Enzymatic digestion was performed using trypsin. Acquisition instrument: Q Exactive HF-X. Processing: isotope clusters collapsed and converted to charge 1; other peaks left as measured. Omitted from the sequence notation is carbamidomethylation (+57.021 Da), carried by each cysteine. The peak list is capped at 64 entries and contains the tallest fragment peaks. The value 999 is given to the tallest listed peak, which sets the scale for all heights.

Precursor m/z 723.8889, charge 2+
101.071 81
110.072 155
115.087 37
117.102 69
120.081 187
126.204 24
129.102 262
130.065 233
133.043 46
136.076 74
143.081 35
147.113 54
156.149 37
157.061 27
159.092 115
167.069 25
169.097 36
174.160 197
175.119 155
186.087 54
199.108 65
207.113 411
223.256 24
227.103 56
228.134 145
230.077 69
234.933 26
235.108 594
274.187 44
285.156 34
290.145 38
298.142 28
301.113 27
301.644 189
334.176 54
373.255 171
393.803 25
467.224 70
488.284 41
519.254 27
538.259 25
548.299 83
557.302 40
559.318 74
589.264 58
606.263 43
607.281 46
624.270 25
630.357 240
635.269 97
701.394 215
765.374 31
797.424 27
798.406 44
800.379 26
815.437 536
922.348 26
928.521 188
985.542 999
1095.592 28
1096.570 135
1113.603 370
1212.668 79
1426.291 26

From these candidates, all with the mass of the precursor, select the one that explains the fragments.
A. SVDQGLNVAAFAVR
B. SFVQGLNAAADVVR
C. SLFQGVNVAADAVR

B, namely SFVQGLNAAADVVR. The counts of b and y ions that match are 2 for A, 16 for B and 4 for C.

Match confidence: 0.99
Labelled peaks: Q immonium = 101.071; int AA-CO = 115.087; F immonium = 120.081; int AA = 143.081; y1+ = 175.119; int QG = 186.087; a2+ = 207.113; int VQ = 228.134; b2+ = 235.108; y2+ = 274.187; int VQG = 285.156; b3+ = 334.176; y3+ = 373.255; y4+ = 488.284; b5+ = 519.254; y11-H2O++ = 548.299; y11++ = 557.302; y5+ = 559.318; y6+ = 630.357; y7+ = 701.394; y8-H2O+ = 797.424; y8-NH3+ = 798.406; y8+ = 815.437; y9+ = 928.521; y10+ = 985.542; y11-H2O+ = 1095.592; y11-NH3+ = 1096.570; y11+ = 1113.603; y12+ = 1212.668